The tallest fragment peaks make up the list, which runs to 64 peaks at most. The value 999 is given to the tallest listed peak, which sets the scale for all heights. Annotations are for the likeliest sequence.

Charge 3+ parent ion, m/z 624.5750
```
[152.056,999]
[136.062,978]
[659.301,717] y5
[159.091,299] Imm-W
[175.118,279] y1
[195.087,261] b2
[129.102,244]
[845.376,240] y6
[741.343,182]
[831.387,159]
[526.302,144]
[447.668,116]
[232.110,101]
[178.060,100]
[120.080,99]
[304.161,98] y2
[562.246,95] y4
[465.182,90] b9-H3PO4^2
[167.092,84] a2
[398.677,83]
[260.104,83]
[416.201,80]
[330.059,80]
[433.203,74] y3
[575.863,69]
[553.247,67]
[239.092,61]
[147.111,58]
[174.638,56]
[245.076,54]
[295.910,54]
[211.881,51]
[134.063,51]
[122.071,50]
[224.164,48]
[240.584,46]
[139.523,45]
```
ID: GHGS[Phospho]RGS[Phospho]LDWPEEER
Probability: 99%
PTMs: phosphorylation on S4 and phosphorylation on S7 | Elemental formula: C71H108N24O32P2 | Calculated monoisotopic mass: 1870.7037 Da | Mass error: -0.3 ppm | Backbone bonds with an ion: 7 of 14 | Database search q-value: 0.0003 | Observed mass: 1870.703 Da | Stretches of unproven order: G1-H2, G3-D9

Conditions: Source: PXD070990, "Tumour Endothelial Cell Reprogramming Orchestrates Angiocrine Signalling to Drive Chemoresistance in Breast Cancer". This sample is of Mus musculus origin. The study asks how doxorubicin-induced reprogramming of tumour endothelial cells alters angiocrine signalling and promotes chemoresistance in the MMTV-PyMT mouse breast cancer model. For phosphoproteomics, MMTV-PyMT tumour-derived cancer cells were primed with conditioned media from tumour endothelial cells treated with vehicle or doxorubicin, then treated with vehicle (PBS) or doxorubicin for 45 minutes or 2 days. The sample: strain: MMTV-PyMT tumour-derived cancer cells; material: cultured tumour epithelial cells; time: 2 days; extract: phosphopeptides (TiO2 enrichment). Protease: trypsin. What were the spectra measured on? Q Exactive.